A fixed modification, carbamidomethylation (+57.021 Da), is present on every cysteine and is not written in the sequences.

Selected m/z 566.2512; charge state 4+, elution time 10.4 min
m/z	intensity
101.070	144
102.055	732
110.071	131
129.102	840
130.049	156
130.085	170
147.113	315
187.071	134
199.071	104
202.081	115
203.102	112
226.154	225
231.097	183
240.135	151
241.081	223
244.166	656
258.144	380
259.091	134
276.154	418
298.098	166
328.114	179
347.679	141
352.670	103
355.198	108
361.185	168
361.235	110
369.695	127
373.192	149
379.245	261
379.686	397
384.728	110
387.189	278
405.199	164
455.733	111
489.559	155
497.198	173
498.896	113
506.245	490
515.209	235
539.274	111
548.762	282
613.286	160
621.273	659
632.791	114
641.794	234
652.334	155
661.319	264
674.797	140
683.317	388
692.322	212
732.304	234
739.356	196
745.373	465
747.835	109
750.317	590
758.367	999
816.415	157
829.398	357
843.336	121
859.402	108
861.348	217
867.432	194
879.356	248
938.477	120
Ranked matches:
1. KLHCKQDGEEGTEEDTEEK | 99%
Calculated monoisotopic mass: 2260.9754 Da | Precursor mass error: +0.1 ppm | Intensity explained: 57% | Bonds covered: 13 of 18 | Observed mass: 2260.976 Da | Stretches of unproven order: K1-H3, K5-D7, G8-E9
Fragment ions:
| m/z | ion |
|---|---|
| 101.07 | Imm-Q |
| 102.06 | Imm-E |
| 110.07 | Imm-H |
| 129.10 | y1-18 |
| 130.09 | y1-17 |
| 147.11 | y1 |
| 187.07 | GE internal |
| 203.10 | y3(2+) |
| 231.10 | TE internal |
| 241.08 | EE-18 internal |
| 258.14 | y2-18 |
| 259.09 | EE internal |
| 276.15 | y2 |
| 298.10 | HC internal |
| 361.24 | b3-18 |
| 379.25 | b3 |
| 387.19 | y3-18 |
| 405.20 | y3 |
| 455.73 | b7(2+) |
| 506.25 | y4 |
| 539.27 | b4 |
| 548.76 | b9(2+) |
| 613.29 | b10(2+) |
| 621.27 | y5 |
| 632.79 | b11-18(2+) |
| 641.79 | b11(2+) |
| 683.32 | b12-18(2+) |
| 692.32 | b12(2+) |
| 732.30 | y6-18 |
| 747.84 | b13-18(2+) |
| 750.32 | y6 |
| 861.35 | y7-18 |
| 879.36 | y7 |

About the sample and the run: Recorded for this sample: run type: standard. Fragment ions were generated by HCD. Material: synthetic peptides.